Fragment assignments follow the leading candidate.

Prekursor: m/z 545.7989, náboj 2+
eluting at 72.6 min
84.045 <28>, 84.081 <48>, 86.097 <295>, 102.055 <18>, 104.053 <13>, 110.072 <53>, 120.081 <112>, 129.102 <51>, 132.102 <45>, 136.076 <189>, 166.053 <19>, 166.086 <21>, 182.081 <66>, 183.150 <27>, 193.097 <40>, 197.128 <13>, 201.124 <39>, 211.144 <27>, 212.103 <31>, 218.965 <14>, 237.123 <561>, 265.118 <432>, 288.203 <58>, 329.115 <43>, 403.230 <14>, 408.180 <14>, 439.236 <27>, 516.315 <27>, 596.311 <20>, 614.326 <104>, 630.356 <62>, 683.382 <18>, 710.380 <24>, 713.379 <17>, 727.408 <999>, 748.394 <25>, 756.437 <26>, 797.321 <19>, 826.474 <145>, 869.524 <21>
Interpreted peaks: 86.097 (imm L/I); 132.102 (y1); 136.076 (imm Y); 197.128 (int VP); 212.103 (int PN); 237.123 (a2); 265.118 (b2); 288.203 (y2); 403.230 (y3); 516.315 (y4); 596.311 (int PNIDR); 630.356 (y5); 710.380 (y6-NH3); 727.408 (y6); 826.474 (y7)
Ranking: {"TYVPNIDRI": "99%"}
Modifications: none | Molecular formula: C49H79N13O15 | From protein: Microtubule-associated tumor suppressor 1 (MTUS1, Q9ULD2) | Position in protein: 654-662 | Observed mass: 1089.583 Da | Order not shown by the fragments: T1-Y2

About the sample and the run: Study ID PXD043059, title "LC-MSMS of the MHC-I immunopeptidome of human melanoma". Organism(s): Homo sapiens. Sample conditions: extract: MHC class I immunoprecipitated peptides. Take into account that no protease digestion was applied to these peptides. Spectra from orbitrap.